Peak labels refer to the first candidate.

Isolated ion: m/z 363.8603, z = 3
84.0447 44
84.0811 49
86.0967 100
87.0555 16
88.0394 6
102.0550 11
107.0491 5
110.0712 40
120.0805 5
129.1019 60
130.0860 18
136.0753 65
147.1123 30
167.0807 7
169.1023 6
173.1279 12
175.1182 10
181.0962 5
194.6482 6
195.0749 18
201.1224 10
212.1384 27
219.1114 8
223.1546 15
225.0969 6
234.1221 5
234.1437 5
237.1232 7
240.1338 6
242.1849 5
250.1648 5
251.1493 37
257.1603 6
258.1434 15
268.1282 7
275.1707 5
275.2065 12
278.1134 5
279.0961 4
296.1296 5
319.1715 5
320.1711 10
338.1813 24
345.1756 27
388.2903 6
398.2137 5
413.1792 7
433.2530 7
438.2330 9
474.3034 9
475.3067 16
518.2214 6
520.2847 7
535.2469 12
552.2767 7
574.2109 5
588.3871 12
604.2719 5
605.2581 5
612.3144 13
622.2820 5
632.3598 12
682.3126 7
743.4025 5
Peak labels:
m/z 86.0967: imm. L/I
m/z 136.0753: imm. Y
m/z 129.1019: y1-H2O
m/z 84.0811: imm. K-NH3
m/z 84.0447: imm. Q-NH3
m/z 110.0712: imm. H
m/z 251.1493: b2
m/z 147.1123: y1
m/z 338.1813: b3
m/z 130.0860: y1-NH3
m/z 87.0555: imm. N
m/z 258.1434: y2-NH3
m/z 223.1546: a2
m/z 173.1279: int SL-CO
m/z 535.2469: y4-NH3
m/z 201.1224: int SL
m/z 320.1711: b3-H2O
m/z 438.2330: y3
m/z 433.2530: b4-H2O
m/z 268.1282: y4-NH3²⁺
m/z 520.2847: b5-H2O
m/z 552.2767: y4
m/z 257.1603: y2-H2O
m/z 225.0969: int HS
m/z 275.1707: y2
m/z 278.1134: int NY
m/z 622.2820: y5-NH3
Shortlist:
- LHSLSNYQK | 99%
Elemental formula: C48H76N14O15
Calculated monoisotopic mass: 1088.5615 Da
Matched intensity: 67%
Cleavages seen: 6 of 8
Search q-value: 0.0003
Source protein: General negative regulator of transcription subunit 4 (MOT2, P34909)
Protein positions: 434-442
Species: Saccharomyces cerevisiae
Order not shown by the fragments: L1-H2, L4-S5

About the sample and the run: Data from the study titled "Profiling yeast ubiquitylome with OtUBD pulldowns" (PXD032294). Sample origin: Saccharomyces cerevisiae. The sample: material: whole cell lysate, affinity pulldown eluate; medium: YPD; time: mid-exponential phase. For digestion, trypsin was used. Instrument: Q Exactive.